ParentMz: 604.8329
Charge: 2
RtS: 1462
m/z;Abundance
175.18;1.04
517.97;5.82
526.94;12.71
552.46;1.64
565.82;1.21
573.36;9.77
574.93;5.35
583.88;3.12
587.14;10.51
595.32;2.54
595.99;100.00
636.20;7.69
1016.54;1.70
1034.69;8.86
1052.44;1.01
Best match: (+229.16)-AYGDRIER, 0.90
PTMs: a TMT 6/10/11-plex tag on the N-terminus
Molecular formula: C49[13C]4H86N15[15N]O16
Calculated monoisotopic mass: 1207.6512 Da
Precursor error: +0.0 ppm
Bonds covered: 2 of 7
Species: Mus musculus
Neutral mass: 1207.651 Da
Stretches of unproven order: A1-D4, R5-E7
Fragment ions: y1+ (175.18), y4+ (573.36), b4+ (636.20), b7+ (1034.69), b7++ (517.97), b7-H2O+ (1016.54), p-H2O++ (595.99)

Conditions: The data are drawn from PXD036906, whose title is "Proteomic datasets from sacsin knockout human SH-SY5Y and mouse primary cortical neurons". Organism: Mus musculus. Protease used: trypsin. These are CID spectra. MS2 resolution: low (0.5 m/z tolerance).